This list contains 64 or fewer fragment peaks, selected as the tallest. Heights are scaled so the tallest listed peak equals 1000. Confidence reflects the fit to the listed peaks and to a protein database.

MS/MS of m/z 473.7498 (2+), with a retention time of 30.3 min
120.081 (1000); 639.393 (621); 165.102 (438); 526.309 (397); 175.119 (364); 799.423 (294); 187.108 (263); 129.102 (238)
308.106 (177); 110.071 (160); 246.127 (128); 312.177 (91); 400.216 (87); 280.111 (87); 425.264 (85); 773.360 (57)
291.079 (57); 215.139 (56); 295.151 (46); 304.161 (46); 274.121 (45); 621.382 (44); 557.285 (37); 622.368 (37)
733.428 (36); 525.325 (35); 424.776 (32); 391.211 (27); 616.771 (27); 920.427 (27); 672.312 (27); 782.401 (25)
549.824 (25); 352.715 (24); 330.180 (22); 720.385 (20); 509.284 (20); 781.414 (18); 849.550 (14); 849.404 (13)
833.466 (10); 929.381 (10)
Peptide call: FC[Carbamidomethyl]LTLHR, 99%
Modified residues: carbamidomethylation on C2
Chemical formula: C42H67N13O10S
Calculated mass: 945.4855 Da
Error: -0.4 ppm
Cleavages seen: 6 of 6
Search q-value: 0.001
Protein match: Stalled ribosome sensor GCN1 (GCN1, Q92616)
Position in protein: 54-60
Organism: Homo sapiens
Neutral mass: 945.485 Da
Fragment assignments: {"y1": 175.119, "y2": 312.177, "y3": 425.264, "y4": 526.309, "y5": 639.393, "y6": 799.423, "y6++": 400.216, "b2": 308.106, "y2-NH3": 295.151, "y4-NH3": 509.284, "y5-H2O": 621.382, "y5-NH3": 622.368, "y6-H2O": 781.414, "y6-NH3": 782.401, "y6-H2O++": 391.211, "a2": 280.111, "int LT": 215.139, "int C[Carbamidomethyl]L-CO": 246.127, "int C[Carbamidomethyl]L": 274.121, "imm. H": 110.071, "imm. F": 120.081}

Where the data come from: The sample was sourced from Homo sapiens. The sample was digested using trypsin. Method used for fragmentation: HCD.